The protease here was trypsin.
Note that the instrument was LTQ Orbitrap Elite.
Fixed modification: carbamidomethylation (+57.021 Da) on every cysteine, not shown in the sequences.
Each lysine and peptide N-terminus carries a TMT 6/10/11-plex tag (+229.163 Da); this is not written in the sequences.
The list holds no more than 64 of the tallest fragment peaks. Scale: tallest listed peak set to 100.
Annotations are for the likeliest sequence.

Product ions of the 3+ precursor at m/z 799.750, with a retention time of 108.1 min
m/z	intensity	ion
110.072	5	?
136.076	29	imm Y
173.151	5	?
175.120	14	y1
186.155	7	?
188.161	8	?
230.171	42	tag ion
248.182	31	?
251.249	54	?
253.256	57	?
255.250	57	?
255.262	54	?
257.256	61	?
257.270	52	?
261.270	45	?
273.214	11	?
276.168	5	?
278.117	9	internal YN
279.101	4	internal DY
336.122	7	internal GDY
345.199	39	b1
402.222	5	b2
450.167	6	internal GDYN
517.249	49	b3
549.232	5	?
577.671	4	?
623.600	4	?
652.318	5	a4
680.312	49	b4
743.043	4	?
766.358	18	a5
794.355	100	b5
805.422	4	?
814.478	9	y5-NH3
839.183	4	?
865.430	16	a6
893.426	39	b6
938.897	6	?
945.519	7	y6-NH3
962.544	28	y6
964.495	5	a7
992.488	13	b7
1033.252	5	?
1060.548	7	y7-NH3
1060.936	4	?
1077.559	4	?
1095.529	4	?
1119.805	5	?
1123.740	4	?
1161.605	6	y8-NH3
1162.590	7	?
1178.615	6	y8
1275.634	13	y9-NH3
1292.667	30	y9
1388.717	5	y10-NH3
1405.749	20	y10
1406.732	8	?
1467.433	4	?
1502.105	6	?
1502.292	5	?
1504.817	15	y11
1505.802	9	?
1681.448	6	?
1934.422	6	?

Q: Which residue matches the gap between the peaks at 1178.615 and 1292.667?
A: Taking the difference yields 114.052, in agreement with asparagine (N), residue mass 114.043.

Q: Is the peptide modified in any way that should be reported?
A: Yes. Modification entry: deamidation on N1.

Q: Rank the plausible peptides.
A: N[Deamidated]GDYNVVINTDMNNKAR
Probability: 0.99
Other possibilities: n/a

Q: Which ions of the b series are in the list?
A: b1, b2, b3, b4, b5, b6 and b7.